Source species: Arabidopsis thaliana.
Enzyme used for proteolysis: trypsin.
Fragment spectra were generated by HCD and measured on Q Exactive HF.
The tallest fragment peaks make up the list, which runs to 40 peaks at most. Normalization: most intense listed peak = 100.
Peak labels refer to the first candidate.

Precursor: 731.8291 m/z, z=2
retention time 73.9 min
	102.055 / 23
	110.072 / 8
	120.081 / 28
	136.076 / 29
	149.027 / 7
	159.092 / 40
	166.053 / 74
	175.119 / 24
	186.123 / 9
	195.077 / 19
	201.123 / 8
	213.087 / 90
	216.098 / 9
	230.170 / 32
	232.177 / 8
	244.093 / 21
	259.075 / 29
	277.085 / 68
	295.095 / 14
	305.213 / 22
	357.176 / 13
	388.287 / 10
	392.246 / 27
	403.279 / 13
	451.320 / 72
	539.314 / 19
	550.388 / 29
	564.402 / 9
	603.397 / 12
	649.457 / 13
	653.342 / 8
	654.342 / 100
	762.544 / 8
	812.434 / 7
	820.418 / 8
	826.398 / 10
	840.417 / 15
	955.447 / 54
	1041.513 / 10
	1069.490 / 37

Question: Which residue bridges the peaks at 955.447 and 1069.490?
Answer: The interval measures 114.043 and matches asparagine (N), residue mass 114.043.

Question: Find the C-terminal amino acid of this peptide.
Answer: M, that is, methionine.

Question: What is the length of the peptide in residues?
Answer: Residue count: 9.

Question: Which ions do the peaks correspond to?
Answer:
* 166.053 = y1+ +M[+15.9949]
* 295.095 = y2+ +E
* 392.246 = b1+ +[+304.2071]-S
* 539.314 = b2+ +F
* 654.342 = b3+ +D
* 840.417 = b4+ +W
* 955.447 = b5+ +D
* 1069.490 = b6+ +N
* 277.085 = y2-H2O+
* 102.055 = imm E
* 120.081 = imm F
* 159.092 = imm W
* 305.213 = intact tag

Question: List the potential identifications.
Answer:
1) [+304.2071]-SFDWDNVEM[+15.9949], probability 0.99